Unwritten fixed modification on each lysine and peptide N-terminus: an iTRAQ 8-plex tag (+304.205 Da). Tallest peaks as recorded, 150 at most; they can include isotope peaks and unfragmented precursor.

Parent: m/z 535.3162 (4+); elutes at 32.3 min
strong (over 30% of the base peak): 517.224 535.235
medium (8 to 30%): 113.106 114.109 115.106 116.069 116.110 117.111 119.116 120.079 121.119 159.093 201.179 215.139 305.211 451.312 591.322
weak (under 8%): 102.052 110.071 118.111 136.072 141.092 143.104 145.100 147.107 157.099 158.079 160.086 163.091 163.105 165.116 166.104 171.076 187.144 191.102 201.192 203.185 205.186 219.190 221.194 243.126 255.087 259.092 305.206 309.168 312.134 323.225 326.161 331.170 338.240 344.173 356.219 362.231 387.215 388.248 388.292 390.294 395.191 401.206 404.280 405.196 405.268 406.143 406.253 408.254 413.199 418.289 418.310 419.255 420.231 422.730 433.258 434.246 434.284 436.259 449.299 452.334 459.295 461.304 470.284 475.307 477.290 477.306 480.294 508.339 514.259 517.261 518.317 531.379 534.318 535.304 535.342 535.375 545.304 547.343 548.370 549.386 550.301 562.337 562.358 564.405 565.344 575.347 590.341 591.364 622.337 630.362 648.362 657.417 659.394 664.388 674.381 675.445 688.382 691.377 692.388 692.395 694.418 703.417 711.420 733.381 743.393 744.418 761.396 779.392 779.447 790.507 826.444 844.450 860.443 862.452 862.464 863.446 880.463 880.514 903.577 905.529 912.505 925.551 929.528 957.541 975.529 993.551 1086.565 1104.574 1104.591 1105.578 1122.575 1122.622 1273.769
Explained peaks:
* 548.370 = y2 +KP
* 790.507 = y4 +LE
* 903.577 = y5 +I
* 406.253 = b1 +T
* 477.290 = b2 +A
* 692.388 = b4 +NT
* 880.463 = b6 +ST
* 993.551 = b7 +I
* 1122.575 = b8 +E
* 659.394 = y3-H2O
* 674.381 = b4-H2O
* 761.396 = b5-H2O
* 862.452 = b6-H2O
* 863.446 = b6-NH3
* 975.529 = b7-H2O
* 1104.591 = b8-H2O
* 1105.578 = b8-NH3
* 449.299 = a2
* 664.388 = a4
* 305.211 = whole tag
* 113.106 = reporter ion
* 114.109 = reporter ion
* 115.106 = reporter ion
* 116.110 = reporter ion
* 117.111 = reporter ion
* 118.111 = reporter ion
* 119.116 = reporter ion
* 121.119 = reporter ion
Hits:
1. TANTSTIEIILEKP [strong]
Formula: C81[13C]14H164N22[15N]2O30 | Theoretical neutral mass: 2137.2456 Da | Explained intensity: 20% | Cleavages seen: 9 of 13 | Protein match: DNA/RNA-binding protein Alba (albA, A0A097QW21) | Residues: 78-91 | Organism: Thermococcus eurythermalis | Neutral mass: 2137.236 Da

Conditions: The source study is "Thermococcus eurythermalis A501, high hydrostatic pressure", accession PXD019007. Taxonomy: Thermococcus eurythermalis. Recorded for this sample: strain: A501; material: cells; medium: Thermococcales rich medium; genome: CP008887-CP008888. The digesting enzyme was trypsin. Note that the instrument was TripleTOF 5600.